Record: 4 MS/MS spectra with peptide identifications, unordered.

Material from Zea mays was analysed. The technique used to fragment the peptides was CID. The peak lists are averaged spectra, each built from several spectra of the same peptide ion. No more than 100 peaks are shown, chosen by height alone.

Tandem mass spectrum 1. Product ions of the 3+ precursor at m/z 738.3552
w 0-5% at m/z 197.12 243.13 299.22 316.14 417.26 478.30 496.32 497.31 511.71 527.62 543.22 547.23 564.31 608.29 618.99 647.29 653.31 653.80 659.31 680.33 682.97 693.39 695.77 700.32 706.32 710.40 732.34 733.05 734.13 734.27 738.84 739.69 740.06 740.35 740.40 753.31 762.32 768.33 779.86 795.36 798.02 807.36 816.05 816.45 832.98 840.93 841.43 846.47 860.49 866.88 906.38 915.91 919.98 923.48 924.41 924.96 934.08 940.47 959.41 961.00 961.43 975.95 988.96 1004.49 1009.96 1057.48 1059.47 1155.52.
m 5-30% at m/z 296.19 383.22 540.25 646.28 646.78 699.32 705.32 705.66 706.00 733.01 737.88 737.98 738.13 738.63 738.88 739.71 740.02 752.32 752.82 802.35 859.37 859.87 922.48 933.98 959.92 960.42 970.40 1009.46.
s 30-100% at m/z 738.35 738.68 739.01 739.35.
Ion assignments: 680.33 = y5, 795.36 = y6 +D, 540.25 = y8^2 +FH, 646.28 = y10^2 +PD, 752.32 = y12^2 +PD, 859.37 = y14^2 +DV, 915.91 = y15^2 +I, 959.41 = y16^2 +S, 1057.48 = y18^2 +PV, 705.32 = y18^3, 197.12 = b2 +VP, 296.19 = b3 +V, 383.22 = b4 +S, 496.32 = b5 +I, 710.40 = b7 +DV, 922.48 = b9 +PD, 478.30 = b5-H2O, 732.34 = precursor-H2O^3, 738.35 = precursor^3, 316.14 = int(SID), 547.23 = int(FHDF), 646.78 = y10^2+i, 647.29 = y10^2+2i, 705.66 = y18^3+i, 706.00 = y18^3+2i, 706.32 = y18^3+3i, 738.68 = precursor^3+i, 739.01 = precursor^3+2i, 739.35 = precursor^3+3i, 752.82 = y12^2+i, 753.31 = y12^2+2i, 859.87 = y14^2+i, 923.48 = b9+i
Sequences that fit:
1) VPVSIDVPDPDFHDFDKDR [confident]

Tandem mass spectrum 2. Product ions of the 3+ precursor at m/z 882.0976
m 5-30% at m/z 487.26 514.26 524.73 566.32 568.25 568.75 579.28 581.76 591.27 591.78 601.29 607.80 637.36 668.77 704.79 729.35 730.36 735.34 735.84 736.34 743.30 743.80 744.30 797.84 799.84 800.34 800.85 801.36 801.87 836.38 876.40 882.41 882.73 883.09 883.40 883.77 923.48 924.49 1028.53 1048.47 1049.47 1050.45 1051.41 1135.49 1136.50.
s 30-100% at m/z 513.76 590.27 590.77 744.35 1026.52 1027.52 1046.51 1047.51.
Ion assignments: 487.26 = y4, 601.29 = y5 +N, 729.35 = y6 +Q, 1026.52 = y9 +PSI, 513.76 = y9^2, 579.28 = y10^2 +M, 566.32 = b6, 637.36 = b7 +A, 923.48 = b10 +SAQ, 876.40 = precursor-NH3^3, 514.26 = y9^2+i, 730.36 = y6+i, 924.49 = b10+i, 1027.52 = y9+i, 1028.53 = y9+2i
Sequences that fit:
1) VGAPLQASAQYQADSMPSIQNPSQR [probable]

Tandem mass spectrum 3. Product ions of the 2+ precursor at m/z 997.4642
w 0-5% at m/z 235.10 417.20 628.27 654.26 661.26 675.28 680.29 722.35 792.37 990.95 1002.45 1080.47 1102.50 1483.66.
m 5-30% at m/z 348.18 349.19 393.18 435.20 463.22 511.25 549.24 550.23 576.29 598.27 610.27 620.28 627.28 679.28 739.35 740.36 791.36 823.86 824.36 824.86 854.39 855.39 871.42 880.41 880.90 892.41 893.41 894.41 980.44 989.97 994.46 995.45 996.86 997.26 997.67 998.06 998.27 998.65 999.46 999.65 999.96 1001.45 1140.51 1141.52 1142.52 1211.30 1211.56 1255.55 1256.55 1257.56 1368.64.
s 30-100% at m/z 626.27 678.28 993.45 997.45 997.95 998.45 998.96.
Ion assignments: 435.20 = y3 +C[Carbamidomethyl]QK, 549.24 = y4 +N, 678.28 = y5 +E, 791.36 = y6 +I, 892.41 = y7 +T, 993.45 = y8 +T, 1140.51 = y9 +F, 1255.55 = y10 +D, 1368.64 = y11 +L, 1483.66 = y12 +D, 823.86 = y13^2 +Y, 880.41 = y14^2 +I, 235.10 = b2 +YA, 348.18 = b3 +I, 511.25 = b4 +Y, 626.27 = b5 +D, 739.35 = b6 +L, 854.39 = b7 +D, 1001.45 = b8 +F, 1102.50 = b9 +T, 661.26 = y5-NH3, 871.42 = y14-H2O^2, 598.27 = a5, 997.45 = precursor^2, 463.22 = int(AIYD), 349.19 = b3+i, 550.23 = y4+i, 627.28 = b5+i, 628.27 = b5+2i, 679.28 = y5+i, 680.29 = y5+2i, 740.36 = b6+i, 792.37 = y6+i, 824.36 = y13^2+i, 824.86 = y13^2+2i, 855.39 = b7+i, 880.90 = y14^2+i, 893.41 = y7+i, 894.41 = y7+2i, 994.46 = y8+i, 995.45 = y8+2i, 997.95 = precursor^2+i, 998.45 = precursor^2+2i, 998.96 = precursor^2+3i, 1002.45 = b8+i, 1141.52 = y9+i, 1256.55 = y10+i, 1257.56 = y10+2i
Sequences that fit:
1) YAIYDLDFTTIENC[Carbamidomethyl]QK [confident]

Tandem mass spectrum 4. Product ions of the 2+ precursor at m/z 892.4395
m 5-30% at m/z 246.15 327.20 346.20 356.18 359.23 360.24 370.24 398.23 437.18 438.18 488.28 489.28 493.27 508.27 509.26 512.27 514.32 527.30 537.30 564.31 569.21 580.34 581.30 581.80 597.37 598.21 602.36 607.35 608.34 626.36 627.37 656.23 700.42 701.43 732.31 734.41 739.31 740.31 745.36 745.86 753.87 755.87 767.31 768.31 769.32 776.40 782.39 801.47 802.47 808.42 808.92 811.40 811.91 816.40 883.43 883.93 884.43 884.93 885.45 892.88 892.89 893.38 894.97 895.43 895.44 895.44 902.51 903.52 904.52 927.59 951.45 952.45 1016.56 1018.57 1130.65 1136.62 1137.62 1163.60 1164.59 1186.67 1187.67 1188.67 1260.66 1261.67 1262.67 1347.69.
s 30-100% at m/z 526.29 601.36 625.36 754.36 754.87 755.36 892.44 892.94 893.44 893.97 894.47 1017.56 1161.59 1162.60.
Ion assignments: 246.15 = y2 +AR, 359.23 = y3 +L, 488.28 = y4 +E, 601.36 = y5 +L, 700.42 = y6 +V, 801.47 = y7 +T, 902.51 = y8 +T, 1017.56 = y9 +N[Deamidated], 509.26 = y9^2, 1130.65 = y10 +L, 1187.67 = y11 +G, 1347.69 = y12 +C[Carbamidomethyl], 754.36 = y13^2 +C[Carbamidomethyl], 437.18 = b3 +YIC[Carbamidomethyl], 767.31 = b6 +C[Carbamidomethyl]GL, 745.36 = y13-H2O^2, 739.31 = a6, 883.43 = precursor-H2O^2, 883.93 = precursor-NH3^2, 892.44 = precursor^2, 438.18 = b3+i, 489.28 = y4+i, 602.36 = y5+i, 701.43 = y6+i, 740.31 = a6+i, 745.86 = y13-H2O^2+i, 754.87 = y13^2+i, 755.36 = y13^2+2i, 755.87 = y13^2+3i, 768.31 = b6+i, 884.43 = precursor-NH3^2+i, 884.93 = precursor-NH3^2+2i, 892.94 = precursor^2+i, 893.44 = precursor^2+2i, 1018.57 = y9+i, 1188.67 = y11+i
Sequences that fit:
1) YIC[Carbamidomethyl]C[Carbamidomethyl]GLN[Deamidated]TTVLELAR [confident]